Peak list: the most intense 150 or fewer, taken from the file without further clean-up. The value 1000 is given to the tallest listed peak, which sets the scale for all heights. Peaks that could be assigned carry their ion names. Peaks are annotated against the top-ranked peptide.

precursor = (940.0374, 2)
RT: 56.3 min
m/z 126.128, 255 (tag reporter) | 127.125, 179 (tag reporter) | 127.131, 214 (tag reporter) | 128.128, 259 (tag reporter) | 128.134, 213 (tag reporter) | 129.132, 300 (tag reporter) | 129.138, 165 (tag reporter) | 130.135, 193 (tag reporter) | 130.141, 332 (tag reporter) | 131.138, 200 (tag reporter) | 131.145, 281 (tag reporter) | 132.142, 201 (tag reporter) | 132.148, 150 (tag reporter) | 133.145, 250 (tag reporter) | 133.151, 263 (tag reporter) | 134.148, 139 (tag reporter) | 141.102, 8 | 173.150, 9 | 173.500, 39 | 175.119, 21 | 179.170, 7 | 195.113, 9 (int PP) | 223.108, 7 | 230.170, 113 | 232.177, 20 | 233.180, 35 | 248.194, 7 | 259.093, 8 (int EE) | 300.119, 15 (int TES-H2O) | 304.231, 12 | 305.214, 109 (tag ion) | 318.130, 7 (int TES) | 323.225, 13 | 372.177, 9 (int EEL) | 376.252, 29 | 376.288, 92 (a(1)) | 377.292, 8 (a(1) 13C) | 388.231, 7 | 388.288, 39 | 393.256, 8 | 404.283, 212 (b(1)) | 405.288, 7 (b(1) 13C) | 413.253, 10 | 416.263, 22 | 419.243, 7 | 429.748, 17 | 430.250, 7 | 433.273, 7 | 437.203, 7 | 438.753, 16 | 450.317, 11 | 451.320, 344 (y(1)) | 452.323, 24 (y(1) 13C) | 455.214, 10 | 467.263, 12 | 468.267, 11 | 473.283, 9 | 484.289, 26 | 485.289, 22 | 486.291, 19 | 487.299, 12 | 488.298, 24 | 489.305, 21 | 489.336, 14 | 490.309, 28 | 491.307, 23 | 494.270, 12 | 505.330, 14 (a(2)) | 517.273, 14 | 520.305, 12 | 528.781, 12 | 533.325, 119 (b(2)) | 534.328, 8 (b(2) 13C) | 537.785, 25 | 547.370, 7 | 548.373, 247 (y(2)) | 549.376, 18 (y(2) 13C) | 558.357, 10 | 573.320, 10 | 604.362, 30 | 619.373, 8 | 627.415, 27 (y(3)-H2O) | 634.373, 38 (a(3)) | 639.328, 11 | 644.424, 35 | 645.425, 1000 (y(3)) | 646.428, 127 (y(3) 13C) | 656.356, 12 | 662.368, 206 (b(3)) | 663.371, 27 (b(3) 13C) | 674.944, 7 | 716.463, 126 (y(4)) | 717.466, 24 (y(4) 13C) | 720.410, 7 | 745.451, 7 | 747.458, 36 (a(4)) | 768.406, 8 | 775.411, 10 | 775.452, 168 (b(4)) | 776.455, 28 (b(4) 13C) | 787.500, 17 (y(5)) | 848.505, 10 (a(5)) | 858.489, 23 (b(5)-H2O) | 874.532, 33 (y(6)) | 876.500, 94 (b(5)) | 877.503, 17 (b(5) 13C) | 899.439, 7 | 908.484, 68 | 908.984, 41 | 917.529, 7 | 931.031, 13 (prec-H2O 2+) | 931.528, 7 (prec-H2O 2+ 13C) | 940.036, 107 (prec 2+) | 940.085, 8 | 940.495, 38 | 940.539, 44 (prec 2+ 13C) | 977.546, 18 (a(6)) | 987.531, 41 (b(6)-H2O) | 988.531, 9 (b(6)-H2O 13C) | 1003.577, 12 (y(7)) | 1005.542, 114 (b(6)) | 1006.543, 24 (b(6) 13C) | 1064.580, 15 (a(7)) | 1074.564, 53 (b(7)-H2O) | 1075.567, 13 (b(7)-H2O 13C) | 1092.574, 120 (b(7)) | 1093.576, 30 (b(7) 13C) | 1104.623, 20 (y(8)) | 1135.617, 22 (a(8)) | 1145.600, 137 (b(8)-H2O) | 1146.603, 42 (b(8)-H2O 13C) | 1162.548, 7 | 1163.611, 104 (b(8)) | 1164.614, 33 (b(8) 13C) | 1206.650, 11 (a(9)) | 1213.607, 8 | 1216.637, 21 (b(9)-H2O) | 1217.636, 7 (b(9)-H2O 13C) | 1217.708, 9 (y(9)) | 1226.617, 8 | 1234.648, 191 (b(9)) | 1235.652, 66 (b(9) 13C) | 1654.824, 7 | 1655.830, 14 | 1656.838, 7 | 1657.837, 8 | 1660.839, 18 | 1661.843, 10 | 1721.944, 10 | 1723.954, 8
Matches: {"[+304.2071]-VEELTESAAPPK[+304.2071]": "99%"}
Modified residues: a TMTpro tag on the N-terminus and a TMTpro tag on K12; Theoretical neutral mass: 1878.0595 Da; Precursor mass error: +0.4 ppm; From protein: Uncharacterized protein RGD1308601_predicted (Ark2n, A6KMV4)

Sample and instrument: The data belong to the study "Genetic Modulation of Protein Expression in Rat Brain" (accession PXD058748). Sample from Rattus norvegicus. Conditions of this sample: material: whole brain. Digestion was done with trypsin. How were the spectra acquired? On Orbitrap Fusion, using HCD.